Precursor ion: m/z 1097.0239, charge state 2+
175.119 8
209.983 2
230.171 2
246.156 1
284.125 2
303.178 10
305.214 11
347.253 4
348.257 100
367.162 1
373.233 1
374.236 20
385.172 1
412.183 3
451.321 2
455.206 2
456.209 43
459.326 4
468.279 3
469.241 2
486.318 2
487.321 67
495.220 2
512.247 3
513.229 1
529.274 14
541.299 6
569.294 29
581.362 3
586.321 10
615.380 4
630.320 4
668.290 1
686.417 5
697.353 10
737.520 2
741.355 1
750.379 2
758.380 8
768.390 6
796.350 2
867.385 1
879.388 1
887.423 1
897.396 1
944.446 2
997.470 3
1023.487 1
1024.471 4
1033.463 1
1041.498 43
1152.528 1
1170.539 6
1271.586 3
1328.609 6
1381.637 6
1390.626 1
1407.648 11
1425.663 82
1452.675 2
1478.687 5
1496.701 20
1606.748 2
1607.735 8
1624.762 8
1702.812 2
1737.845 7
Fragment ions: 175.119 = y1 +R, 246.156 = y2 +A, 303.178 = y3 +G, 529.274 = y5 +PE, 630.320 = y6 +T, 758.380 = y7 +Q, 887.423 = y8 +E, 944.446 = y9 +G, 1041.498 = y10 +P, 1170.539 = y11 +E, 1271.586 = y12 +T, 1328.609 = y13 +G, 1425.663 = y14 +P, 1496.701 = y15 +A, 1624.762 = y16 +Q, 1737.845 = y17 +L, 456.209 = b1 +[TMTpro]-C[Trioxidation], 569.294 = b2 +L, 697.353 = b3 +Q, 768.390 = b4 +A, 512.247 = y5-NH3, 741.355 = y7-NH3, 1023.487 = y10-H2O, 1024.471 = y10-NH3, 1152.528 = y11-H2O, 1407.648 = y14-H2O, 1478.687 = y15-H2O, 1606.748 = y16-H2O, 1607.735 = y16-NH3, 750.379 = b4-H2O, 541.299 = a2, 284.125 = int EPG, 385.172 = int PGTE, 412.183 = int PGEQ, 513.229 = int PGEQT, 305.214 = whole tag
First choice: [TMTpro]-C[Trioxidation]LQAPGTEPGEQTPEGAR
Confidence: highly likely, 90%
Also possible: none in contention
Modifications: a TMTpro tag on the N-terminus and trioxidation on C1
Theoretical neutral mass: 2192.0340 Da
Explained intensity: 59%
Backbone bonds with an ion: 16 of 17
Protein match: Myosin light chain kinase 3 (MYLK3, Q32MK0)
Location: 381-398
Protein's organism: Homo sapiens
Residues the ladder does not order: P14-E15

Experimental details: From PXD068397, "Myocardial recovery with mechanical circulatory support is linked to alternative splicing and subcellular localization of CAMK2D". Organism(s): Homo sapiens. enzyme=trypsin. Instrument: Q Exactive HF-X. The peak lists were processed by MaxQuant, which moves fragments of known charge to their 1+ m/z.